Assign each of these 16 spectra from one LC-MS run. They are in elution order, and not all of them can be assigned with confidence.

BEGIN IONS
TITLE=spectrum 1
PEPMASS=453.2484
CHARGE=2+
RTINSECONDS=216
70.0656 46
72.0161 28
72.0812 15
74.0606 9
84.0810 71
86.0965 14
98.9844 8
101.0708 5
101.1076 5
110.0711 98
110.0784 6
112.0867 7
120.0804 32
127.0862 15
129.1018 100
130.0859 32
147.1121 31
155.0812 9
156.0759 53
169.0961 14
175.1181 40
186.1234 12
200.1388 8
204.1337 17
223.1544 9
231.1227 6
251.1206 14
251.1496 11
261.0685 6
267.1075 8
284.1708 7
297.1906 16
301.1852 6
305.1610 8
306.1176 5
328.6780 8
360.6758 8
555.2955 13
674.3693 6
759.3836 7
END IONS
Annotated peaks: 147.11 (y1); 204.13 (y2); 555.30 (b6); 759.38 (b8); 129.10 (y1-H2O); 130.09 (y1-NH3); 186.12 (y2-H2O); 84.08 (immonium K-NH3); 101.07 (immonium Q); 101.11 (immonium K); 112.09 (immonium R-NH3); 120.08 (immonium F)
Top hit: RAAQAGFGK
Estimated probability: 75%
Lower-ranked matches: none

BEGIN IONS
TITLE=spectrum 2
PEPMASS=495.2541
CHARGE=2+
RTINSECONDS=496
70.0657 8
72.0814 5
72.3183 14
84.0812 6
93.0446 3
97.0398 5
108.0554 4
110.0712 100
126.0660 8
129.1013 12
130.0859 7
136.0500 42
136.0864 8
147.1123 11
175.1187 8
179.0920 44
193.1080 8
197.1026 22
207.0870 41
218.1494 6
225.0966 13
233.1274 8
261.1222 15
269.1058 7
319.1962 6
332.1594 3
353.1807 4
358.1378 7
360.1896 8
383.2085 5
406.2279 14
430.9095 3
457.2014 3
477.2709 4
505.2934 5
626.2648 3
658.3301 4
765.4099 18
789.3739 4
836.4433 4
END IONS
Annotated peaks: nothing assigned
Top hit: no peptide assigned

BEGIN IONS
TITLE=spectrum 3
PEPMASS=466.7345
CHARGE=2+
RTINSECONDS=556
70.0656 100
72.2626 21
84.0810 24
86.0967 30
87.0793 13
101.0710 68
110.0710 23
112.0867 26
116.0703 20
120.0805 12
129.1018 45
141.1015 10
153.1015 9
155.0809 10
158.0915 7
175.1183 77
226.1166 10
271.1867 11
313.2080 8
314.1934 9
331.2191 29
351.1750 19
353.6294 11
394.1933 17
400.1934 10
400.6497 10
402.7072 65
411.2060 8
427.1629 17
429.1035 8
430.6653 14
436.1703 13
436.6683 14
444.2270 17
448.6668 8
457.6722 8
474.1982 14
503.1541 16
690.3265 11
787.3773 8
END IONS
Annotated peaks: nothing assigned
Top hit: unassigned

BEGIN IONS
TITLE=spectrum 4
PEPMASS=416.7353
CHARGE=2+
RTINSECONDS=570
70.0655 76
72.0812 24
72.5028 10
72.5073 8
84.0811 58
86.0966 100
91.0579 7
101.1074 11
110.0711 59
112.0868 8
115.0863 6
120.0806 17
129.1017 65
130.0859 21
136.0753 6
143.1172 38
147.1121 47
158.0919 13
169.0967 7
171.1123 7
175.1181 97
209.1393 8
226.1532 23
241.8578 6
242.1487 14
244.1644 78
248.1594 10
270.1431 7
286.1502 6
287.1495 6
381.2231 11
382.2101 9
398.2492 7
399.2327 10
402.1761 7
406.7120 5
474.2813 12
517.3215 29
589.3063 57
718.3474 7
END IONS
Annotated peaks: 147.11 (y1); 244.16 (y2); 171.11 (b2); 474.28 (b4); 589.31 (b5); 129.10 (y1-H2O); 130.09 (y1-NH3); 226.15 (y2-H2O); 286.15 (b5-H2O^2); 143.12 (a2); 70.07 (immonium P); 72.08 (immonium V); 84.08 (immonium K-NH3); 101.11 (immonium K); 112.09 (immonium R-NH3); 120.08 (immonium F)
Top hit: AVFRDPK
Estimated probability: 90%
Lower-ranked matches: none

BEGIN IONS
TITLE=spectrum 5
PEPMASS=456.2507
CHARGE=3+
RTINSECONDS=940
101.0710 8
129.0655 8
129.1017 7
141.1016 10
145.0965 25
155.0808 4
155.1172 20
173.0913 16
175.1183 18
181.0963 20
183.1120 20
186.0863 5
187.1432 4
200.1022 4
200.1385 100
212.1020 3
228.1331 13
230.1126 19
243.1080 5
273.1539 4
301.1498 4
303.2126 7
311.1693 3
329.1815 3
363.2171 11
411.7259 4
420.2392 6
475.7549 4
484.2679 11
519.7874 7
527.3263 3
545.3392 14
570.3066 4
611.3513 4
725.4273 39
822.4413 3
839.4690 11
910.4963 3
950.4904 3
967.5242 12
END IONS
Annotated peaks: nothing assigned
Top hit: no confident match

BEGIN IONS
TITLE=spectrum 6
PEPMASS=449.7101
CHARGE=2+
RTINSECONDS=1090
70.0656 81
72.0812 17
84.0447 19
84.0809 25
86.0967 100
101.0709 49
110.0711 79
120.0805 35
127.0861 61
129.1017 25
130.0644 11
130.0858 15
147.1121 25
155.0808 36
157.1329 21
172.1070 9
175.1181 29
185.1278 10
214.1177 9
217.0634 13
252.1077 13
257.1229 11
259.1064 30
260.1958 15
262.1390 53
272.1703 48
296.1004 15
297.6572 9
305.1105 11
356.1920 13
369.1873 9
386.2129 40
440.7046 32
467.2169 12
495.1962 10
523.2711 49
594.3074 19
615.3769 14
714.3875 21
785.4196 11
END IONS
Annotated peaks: 147.11 (y1); 252.11 (b3); 495.20 (b6); 129.10 (y1-H2O); 130.09 (y1-NH3); 440.70 (precursor-H2O^2); 84.04 (immonium E-H2O); 84.08 (immonium K-NH3); 110.07 (immonium H)
Top hit: HGGGEGWAK
Estimated probability: 45%
Lower-ranked matches: none

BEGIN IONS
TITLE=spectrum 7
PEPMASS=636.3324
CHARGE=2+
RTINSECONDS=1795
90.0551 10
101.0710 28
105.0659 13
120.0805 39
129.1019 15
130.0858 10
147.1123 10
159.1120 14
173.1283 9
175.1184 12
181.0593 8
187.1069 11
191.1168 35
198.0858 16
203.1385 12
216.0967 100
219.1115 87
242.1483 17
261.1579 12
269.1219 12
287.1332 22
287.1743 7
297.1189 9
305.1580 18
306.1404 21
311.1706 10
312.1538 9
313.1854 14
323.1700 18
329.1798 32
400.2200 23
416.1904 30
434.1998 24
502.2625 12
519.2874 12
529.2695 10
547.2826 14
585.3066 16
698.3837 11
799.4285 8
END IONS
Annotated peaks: 175.12 (y1); 585.31 (y5); 698.38 (y6); 799.43 (y7); 400.22 (y7^2); 173.13 (a2); 287.17 (a3); 101.07 (immonium Q)
Top hit: LSNGTTIANPQR
Estimated probability: 60%
Lower-ranked matches: none

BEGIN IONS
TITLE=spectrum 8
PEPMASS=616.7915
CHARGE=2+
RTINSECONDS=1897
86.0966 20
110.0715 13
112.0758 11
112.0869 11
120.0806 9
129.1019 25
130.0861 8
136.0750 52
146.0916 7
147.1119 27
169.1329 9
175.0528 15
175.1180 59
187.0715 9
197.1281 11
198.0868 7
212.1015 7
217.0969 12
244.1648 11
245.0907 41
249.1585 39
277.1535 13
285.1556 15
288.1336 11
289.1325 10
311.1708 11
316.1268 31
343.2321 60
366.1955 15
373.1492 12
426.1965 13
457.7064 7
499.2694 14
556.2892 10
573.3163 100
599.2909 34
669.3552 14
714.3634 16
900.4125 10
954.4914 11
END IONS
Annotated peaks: nothing assigned
Top hit: no peptide assigned

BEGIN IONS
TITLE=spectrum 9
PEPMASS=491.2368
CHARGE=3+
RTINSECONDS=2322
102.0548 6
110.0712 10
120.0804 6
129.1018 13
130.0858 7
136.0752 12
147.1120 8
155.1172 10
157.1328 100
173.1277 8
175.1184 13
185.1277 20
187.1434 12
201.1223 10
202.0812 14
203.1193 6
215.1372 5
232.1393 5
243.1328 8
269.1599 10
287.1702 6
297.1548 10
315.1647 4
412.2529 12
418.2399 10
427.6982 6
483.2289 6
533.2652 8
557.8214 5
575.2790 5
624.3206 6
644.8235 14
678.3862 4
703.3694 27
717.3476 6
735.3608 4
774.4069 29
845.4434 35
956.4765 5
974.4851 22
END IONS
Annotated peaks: 175.12 (y1); 624.32 (y5); 483.23 (y8^2); 735.36 (y6-H2O); 203.12 (a2); 102.05 (immonium E); 110.07 (immonium H); 136.08 (immonium Y)
Top hit: VMYLPDEPQSHR
Estimated probability: 50%
Lower-ranked matches: none
Probable second peptide in the scan: ALGGSLEAAGIDRDK, charge 3, m/z 491.59; its peaks: 147.11 (y1); 185.13 (b2); 418.24 (y3); 533.27 (y4); 703.37 (y6); 774.41 (y7); 845.44 (y8); 974.49 (y9)

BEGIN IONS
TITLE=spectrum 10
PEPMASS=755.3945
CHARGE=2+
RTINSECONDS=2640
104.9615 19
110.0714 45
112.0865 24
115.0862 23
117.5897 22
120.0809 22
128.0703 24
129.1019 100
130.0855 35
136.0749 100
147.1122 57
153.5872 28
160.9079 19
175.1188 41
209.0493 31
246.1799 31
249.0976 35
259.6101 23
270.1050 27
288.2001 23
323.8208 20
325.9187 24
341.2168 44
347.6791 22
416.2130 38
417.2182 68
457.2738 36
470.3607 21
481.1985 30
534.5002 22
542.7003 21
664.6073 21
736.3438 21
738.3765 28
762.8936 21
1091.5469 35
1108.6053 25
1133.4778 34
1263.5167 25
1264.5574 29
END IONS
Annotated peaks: nothing assigned
Top hit: unknown

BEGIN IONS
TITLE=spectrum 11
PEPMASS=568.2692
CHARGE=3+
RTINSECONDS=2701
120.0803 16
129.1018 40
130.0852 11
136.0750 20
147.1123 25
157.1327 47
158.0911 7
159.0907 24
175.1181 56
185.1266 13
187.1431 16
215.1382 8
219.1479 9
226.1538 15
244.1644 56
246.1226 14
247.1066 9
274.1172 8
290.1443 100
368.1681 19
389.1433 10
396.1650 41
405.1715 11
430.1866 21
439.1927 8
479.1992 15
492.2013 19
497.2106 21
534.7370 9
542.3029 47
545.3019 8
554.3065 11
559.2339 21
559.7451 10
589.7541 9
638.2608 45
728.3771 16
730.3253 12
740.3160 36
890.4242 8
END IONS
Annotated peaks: 175.12 (y1); 290.14 (y2); 405.17 (y3); 492.20 (y4); 158.09 (y1-NH3)
Top hit: M[Oxidation]SKPTIRPM[Oxidation]HSDDR
Estimated probability: 50%
Lower-ranked matches: none

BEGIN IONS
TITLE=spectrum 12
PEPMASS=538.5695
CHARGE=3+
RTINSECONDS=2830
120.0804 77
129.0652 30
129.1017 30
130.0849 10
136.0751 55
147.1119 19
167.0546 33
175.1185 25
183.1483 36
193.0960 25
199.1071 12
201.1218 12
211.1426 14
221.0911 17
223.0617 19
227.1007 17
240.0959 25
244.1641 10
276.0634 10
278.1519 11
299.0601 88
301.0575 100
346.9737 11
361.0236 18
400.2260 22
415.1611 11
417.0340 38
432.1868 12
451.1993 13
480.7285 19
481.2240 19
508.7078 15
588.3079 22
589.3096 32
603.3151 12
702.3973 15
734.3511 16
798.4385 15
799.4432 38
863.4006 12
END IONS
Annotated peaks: nothing assigned
Top hit: no peptide assigned

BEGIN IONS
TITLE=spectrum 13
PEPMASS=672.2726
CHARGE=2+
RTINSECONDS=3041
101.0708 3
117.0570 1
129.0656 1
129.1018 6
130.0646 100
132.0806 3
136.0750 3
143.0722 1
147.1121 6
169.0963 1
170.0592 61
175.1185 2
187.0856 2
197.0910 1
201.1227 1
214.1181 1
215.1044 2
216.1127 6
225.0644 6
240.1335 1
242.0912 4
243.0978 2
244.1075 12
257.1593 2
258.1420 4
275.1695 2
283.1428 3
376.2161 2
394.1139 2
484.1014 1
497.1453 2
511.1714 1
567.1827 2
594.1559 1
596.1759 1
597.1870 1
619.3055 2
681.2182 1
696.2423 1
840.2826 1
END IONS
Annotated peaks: nothing assigned
Top hit: not identified

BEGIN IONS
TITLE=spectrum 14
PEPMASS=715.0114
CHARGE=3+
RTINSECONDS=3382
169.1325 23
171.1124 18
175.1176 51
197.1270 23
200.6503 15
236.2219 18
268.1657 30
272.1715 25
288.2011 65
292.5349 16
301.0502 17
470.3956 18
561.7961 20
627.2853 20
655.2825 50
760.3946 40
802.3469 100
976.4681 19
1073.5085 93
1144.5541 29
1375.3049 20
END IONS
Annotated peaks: nothing assigned
Top hit: none found

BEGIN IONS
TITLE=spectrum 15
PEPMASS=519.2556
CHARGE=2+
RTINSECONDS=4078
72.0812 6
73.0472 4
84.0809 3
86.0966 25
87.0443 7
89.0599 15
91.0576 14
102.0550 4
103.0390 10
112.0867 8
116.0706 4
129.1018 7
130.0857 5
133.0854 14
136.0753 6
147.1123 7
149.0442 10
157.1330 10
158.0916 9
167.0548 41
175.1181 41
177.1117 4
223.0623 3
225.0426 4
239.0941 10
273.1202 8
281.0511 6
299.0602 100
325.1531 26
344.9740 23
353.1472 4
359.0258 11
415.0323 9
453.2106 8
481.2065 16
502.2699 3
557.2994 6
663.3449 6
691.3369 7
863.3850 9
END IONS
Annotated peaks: nothing assigned
Top hit: not identified

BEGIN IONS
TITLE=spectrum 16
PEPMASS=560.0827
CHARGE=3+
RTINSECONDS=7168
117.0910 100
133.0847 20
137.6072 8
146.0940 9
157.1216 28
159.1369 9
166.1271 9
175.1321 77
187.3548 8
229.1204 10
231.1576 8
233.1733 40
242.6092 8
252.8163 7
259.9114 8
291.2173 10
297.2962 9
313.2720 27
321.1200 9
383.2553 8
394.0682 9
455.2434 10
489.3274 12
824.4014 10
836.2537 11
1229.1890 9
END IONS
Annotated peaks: nothing assigned
Top hit: no peptide assigned

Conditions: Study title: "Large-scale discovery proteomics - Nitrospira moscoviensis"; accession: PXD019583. This sample is of Nitrospira moscoviensis origin. The sample: run type: fraction series; strain: M-1; genome: NZ_CP011801.1; material: cells; medium: NOB mineral salts medium with nitrite; setting: membrane bioreactor, steady state; extract: soluble protein fraction, high pH reversed-phase fractionated; fraction: high pH fraction 3. Digested with trypsin. MS used: Q Exactive.